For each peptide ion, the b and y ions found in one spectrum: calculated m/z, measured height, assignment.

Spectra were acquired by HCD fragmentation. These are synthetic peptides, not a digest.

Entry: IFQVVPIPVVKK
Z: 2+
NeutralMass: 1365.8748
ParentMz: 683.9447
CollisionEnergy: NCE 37
mz: [147.113, 261.160, 275.208, 374.276, 389.218, 390.771, 488.287, 570.397, 683.481, 684.408, 780.534, 879.603, 978.671, 1106.730]
intensity: [11, 26, 19, 15, 74, 2, 14, 100, 5, 10, 95, 43, 22, 6]
assignment: ["y1", "b2", "y2", "y3", "b3", "y7^2+", "b4", "y5", "y6", "b6", "y7", "y8", "y9", "y10"]

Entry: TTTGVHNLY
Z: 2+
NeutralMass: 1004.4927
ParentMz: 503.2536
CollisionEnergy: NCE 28
mz: [182.081, 203.103, 295.165, 356.175, 402.206, 546.267, 702.357, 711.342, 803.405, 904.452]
intensity: [52, 53, 6, 5, 6, 18, 25, 10, 100, 9]
assignment: ["y1", "b2", "y2", "b7^2+", "y7^2+", "y4", "y6", "b7", "y7", "y8"]

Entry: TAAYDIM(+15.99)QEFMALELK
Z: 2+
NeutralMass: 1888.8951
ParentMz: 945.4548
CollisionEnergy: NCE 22
mz: [147.113, 173.092, 244.129, 260.197, 389.239, 407.193, 502.324, 522.219, 573.361, 628.307, 635.304, 684.849, 704.401, 742.362, 782.339, 823.894, 851.470, 859.412, 894.931, 910.398, 980.512, 1039.440, 1108.571, 1186.509, 1255.606, 1317.549, 1368.690, 1388.586, 1483.717, 1501.670, 1630.713, 1646.780, 1717.818]
intensity: [10, 12, 39, 33, 61, 19, 35, 33, 38, 3, 31, 14, 25, 4, 14, 84, 33, 88, 4, 11, 35, 14, 47, 15, 100, 13, 42, 20, 82, 27, 14, 17, 4]
assignment: ["y1", "b2", "b3", "y2", "y3", "b4", "y4", "b5", "y5", "y10^2+", "b6", "y11^2+", "y6", "y12^2+", "b7", "y13^2+", "y7", "y14^2+", "y15^2+", "b8", "y8", "b9", "y9", "b10", "y10", "b11", "y11", "b12", "y12", "b13", "b14", "y13", "y14"]

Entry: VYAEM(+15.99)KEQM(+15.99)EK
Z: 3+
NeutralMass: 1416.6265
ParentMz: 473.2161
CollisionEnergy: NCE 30
mz: [147.113, 263.139, 276.155, 404.697, 423.191, 478.215, 542.736, 551.249, 578.255, 659.786, 680.292, 808.387, 955.422, 1084.465]
intensity: [11, 18, 6, 1, 6, 20, 10, 5, 100, 58, 11, 11, 7, 2]
assignment: ["y1", "b2", "y2", "y6^2+", "y3", "y7^2+", "y8^2+", "y4", "y9^2+", "y10^2+", "y5", "y6", "y7", "y8"]

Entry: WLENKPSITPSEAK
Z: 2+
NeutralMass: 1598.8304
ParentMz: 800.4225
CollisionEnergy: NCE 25
mz: [218.150, 300.171, 531.277, 632.325, 650.841, 671.351, 707.383, 929.494, 1069.568, 1171.632, 1300.674]
intensity: [18, 18, 27, 9, 18, 18, 9, 100, 9, 9, 9]
assignment: ["y2", "b2", "y5", "y6", "y12^2+", "b5", "y13^2+", "y9", "b9", "y11", "y12"]

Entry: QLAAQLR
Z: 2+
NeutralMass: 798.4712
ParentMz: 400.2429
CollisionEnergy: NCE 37
mz: [175.119, 242.150, 288.203, 313.187, 384.224, 416.262, 487.299, 558.336, 671.420]
intensity: [34, 4, 16, 3, 3, 25, 44, 100, 10]
assignment: ["y1", "b2", "y2", "b3", "b4", "y3", "y4", "y5", "y6"]

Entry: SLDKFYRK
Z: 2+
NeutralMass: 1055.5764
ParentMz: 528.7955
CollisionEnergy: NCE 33
mz: [147.113, 201.123, 316.150, 371.224, 428.737, 455.743, 466.277, 613.346, 741.441, 856.468]
intensity: [47, 39, 11, 22, 49, 6, 25, 100, 44, 96]
assignment: ["y1", "b2", "b3", "y5^2+", "y6^2+", "b7^2+", "y3", "y4", "y5", "y6"]

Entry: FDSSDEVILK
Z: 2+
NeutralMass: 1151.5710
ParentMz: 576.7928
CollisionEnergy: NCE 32
mz: [147.113, 260.197, 263.103, 350.135, 373.281, 437.167, 472.349, 601.392, 681.236, 716.419, 780.305, 803.451, 890.483, 1005.510]
intensity: [27, 38, 94, 8, 43, 1, 18, 20, 2, 26, 2, 29, 100, 52]
assignment: ["y1", "y2", "b2", "b3", "y3", "b4", "y4", "y5", "b6", "y6", "b7", "y7", "y8", "y9"]

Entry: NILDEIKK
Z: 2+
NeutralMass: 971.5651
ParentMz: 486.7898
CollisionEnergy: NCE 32
mz: [147.113, 228.134, 275.208, 341.218, 373.226, 388.292, 429.768, 517.334, 585.288, 632.361, 745.445, 858.529]
intensity: [14, 27, 17, 9, 3, 8, 5, 10, 2, 26, 100, 4]
assignment: ["y1", "b2", "y2", "b3", "y6^2+", "y3", "y7^2+", "y4", "b5", "y5", "y6", "y7"]

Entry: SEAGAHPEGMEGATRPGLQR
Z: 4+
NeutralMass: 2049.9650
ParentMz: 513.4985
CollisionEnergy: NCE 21
mz: [217.082, 288.119, 478.275, 500.253, 588.625, 612.304, 655.318, 749.875]
intensity: [18, 2, 2, 3, 14, 100, 3, 3]
assignment: ["b2", "b3", "y9^2+", "y14^3+", "y17^3+", "y18^3+", "y19^3+", "y14^2+"]

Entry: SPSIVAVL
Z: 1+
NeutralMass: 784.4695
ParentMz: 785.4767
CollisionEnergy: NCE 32
mz: [185.092, 231.170, 272.124, 385.208, 484.277, 555.314, 654.382]
intensity: [38, 13, 61, 71, 86, 100, 21]
assignment: ["b2", "y2", "b3", "b4", "b5", "b6", "b7"]

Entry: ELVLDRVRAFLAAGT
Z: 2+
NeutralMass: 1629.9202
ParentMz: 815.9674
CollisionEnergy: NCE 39
mz: [120.066, 177.087, 243.134, 248.124, 319.161, 342.202, 455.286, 491.296, 526.814, 531.314, 570.313, 588.828, 600.348, 645.370, 656.890, 692.409, 694.904, 726.414, 727.928, 751.446, 756.438, 806.452, 825.483, 905.520, 981.584]
intensity: [15, 21, 100, 3, 3, 21, 1, 17, 5, 63, 2, 4, 13, 3, 9, 12, 3, 9, 6, 13, 15, 5, 2, 7, 1]
assignment: ["y1", "y2", "b2", "y3", "y4", "b3", "b4", "b8^2+", "b9^2+", "y10^2+", "b5", "y11^2+", "b10^2+", "y12^2+", "b11^2+", "b12^2+", "y13^2+", "b6", "b13^2+", "y14^2+", "b14^2+", "y8", "b7", "y9", "b8"]